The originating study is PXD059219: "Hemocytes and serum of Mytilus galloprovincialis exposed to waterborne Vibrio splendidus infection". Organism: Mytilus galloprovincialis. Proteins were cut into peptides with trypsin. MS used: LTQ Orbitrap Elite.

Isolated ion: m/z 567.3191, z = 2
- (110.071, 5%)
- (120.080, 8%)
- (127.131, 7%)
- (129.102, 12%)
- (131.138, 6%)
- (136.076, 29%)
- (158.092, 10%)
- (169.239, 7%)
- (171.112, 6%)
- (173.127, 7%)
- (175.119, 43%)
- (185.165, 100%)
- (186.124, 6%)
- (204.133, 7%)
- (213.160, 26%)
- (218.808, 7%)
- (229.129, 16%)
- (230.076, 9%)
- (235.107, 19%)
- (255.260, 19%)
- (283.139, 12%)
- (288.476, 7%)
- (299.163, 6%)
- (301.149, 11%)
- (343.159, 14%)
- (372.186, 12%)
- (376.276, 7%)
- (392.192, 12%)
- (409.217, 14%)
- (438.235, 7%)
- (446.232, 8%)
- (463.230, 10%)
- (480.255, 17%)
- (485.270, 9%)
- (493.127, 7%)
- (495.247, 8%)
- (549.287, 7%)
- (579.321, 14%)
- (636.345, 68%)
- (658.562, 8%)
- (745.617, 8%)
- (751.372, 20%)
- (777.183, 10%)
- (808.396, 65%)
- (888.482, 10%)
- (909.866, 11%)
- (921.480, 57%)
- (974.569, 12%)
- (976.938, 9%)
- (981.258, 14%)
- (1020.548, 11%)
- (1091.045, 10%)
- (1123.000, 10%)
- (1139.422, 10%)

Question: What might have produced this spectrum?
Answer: LVLGDGVAYAR (99%)

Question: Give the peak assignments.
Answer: 185.165 = a2; 636.345 = y6; 808.396 = y8; 921.480 = y9; 175.119 = y1; 136.076 = imm. Y; 213.160 = b2; 751.372 = y7; 235.107 = AY internal; 480.255 = y4; 229.129 = y2-NH3; 579.321 = y5; 409.217 = y3; 343.159 = LGDG internal; 392.192 = y3-NH3; 1020.548 = y10; 158.092 = y1-NH3; 463.230 = y4-NH3; 888.482 = b9; 230.076 = GDG internal; 171.112 = LG internal